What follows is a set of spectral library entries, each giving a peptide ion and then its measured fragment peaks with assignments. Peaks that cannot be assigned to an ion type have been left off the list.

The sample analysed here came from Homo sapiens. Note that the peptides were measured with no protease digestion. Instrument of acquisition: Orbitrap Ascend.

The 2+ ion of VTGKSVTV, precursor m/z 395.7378
173.13 49 a2
201.12 21 b2
219.13 27 y2
287.17 12 int. TGK
372.22 15 int. GKSV
455.26 32 b5-H2O
473.27 43 b5
572.34 18 b6
590.35 75 y6
673.39 23 b7
691.40 100 y7
Match confidence: 0.98

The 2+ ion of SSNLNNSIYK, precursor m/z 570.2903
129.10 13 y1-H2O
136.08 25 Imm-Y
147.08 9 a2
147.11 13 y1
175.07 7 b2
289.11 7 b3
292.17 7 y2-H2O
310.18 19 y2
423.26 6 y3
510.29 8 y4
624.33 14 y5
721.35 9 y6-NH3
738.38 100 y6
851.46 36 y7
948.48 7 y8-NH3
965.51 47 y8
Match confidence: 0.99